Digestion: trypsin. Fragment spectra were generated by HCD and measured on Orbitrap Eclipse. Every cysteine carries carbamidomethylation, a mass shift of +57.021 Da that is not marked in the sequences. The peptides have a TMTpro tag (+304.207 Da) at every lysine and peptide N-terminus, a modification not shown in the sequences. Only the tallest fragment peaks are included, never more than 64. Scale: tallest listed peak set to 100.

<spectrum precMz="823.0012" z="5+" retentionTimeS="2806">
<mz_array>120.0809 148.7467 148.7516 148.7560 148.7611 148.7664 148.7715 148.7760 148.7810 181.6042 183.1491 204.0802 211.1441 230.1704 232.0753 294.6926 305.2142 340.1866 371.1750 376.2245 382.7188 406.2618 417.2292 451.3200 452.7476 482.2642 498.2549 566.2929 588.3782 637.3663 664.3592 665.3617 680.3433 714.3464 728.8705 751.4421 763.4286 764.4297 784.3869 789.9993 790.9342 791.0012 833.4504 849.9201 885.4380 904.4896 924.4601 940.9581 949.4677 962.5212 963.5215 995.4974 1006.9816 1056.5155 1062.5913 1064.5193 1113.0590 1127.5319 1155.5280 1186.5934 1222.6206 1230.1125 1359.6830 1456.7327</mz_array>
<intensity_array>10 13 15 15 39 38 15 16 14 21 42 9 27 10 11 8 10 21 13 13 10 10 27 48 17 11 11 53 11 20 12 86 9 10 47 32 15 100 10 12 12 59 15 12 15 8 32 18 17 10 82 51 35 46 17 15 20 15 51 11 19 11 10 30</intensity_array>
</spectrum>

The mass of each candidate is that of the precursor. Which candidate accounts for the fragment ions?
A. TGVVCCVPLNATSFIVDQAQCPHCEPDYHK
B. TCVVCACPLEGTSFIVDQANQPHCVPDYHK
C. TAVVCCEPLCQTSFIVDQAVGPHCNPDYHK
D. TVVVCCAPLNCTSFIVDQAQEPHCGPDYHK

TCVVCACPLEGTSFIVDQANQPHCVPDYHK, candidate B. A count of matched b and y ions gives 8 for A, 28 for B, 10 for C and 8 for D.

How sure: 0.99
Peak identities: 120.08 (imm F), 183.15 (int(PL-CO)), 204.08 (int(CA-CO)), 211.14 (int(PL)), 232.08 (int(CA)), 294.69 (y2²⁺), 305.21 (intact tag), 340.19 (int(PLE)), 371.18 (int(CPL)), 376.22 (y3²⁺), 406.26 (b1), 451.32 (y1), 482.26 (y5²⁺), 498.25 (int(PLEGT)), 566.29 (b2), 588.38 (y2), 637.37 (a3), 665.36 (b3), 680.34 (y8²⁺), 728.87 (y9²⁺), 751.44 (y3), 764.43 (b4), 784.39 (y10-NH3²⁺), 849.92 (y11²⁺), 885.44 (y12²⁺), 924.46 (b5), 940.96 (y13-NH3²⁺), 949.47 (y13²⁺), 963.52 (y5), 995.50 (b6), 1006.98 (y14²⁺), 1056.52 (y15²⁺), 1062.59 (y6), 1113.06 (y16²⁺), 1127.53 (a7), 1155.53 (b7), 1186.59 (y17²⁺), 1222.62 (y7), 1230.11 (y18²⁺), 1359.68 (y8), 1456.73 (y9)